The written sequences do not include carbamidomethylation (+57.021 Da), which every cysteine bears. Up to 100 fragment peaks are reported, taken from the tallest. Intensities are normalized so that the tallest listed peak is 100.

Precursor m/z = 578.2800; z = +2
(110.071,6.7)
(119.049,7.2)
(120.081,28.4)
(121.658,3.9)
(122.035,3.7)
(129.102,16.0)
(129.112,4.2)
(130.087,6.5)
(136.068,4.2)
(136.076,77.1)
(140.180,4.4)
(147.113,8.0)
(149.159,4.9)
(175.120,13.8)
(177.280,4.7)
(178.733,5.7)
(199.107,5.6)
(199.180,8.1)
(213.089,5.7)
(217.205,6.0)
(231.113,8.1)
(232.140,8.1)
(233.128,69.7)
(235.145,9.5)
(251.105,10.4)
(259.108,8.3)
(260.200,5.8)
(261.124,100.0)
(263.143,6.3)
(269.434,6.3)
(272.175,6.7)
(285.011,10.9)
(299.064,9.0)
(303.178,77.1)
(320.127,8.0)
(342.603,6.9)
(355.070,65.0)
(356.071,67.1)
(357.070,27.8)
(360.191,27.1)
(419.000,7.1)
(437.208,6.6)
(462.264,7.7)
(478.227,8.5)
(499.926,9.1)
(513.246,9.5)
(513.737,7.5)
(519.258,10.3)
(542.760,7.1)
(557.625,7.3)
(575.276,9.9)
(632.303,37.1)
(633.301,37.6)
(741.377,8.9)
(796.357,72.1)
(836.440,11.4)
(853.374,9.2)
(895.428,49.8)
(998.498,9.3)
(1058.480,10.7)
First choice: PYVYNTDQR
How sure: fairly high
Modifications: none
Elemental formula: C51H74N14O17
Calculated monoisotopic mass: 1154.5356 Da
Precursor mass error: +8.5 ppm
Share of listed intensity explained: 51%
Neutral mass: 1154.545 Da
Ion assignments:
imm R 129.112
imm Y 136.076
y1+ 175.120
a2+ 233.128
b2+ 261.124
y2+ 303.178
b3+ 360.191
y4+ 519.258
y5+ 633.301
y6+ 796.357
b7+ 853.374
y7+ 895.428
y8+ 1058.480
Looks chimeric with: LGPHVTTEYVGPSSER (3+, m/z 576.96): y4+ 478.227, y5+ 575.276, y6+ 632.303, b9+ 998.498

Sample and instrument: The sample was prepared from Homo sapiens. Fragmentation method: HCD.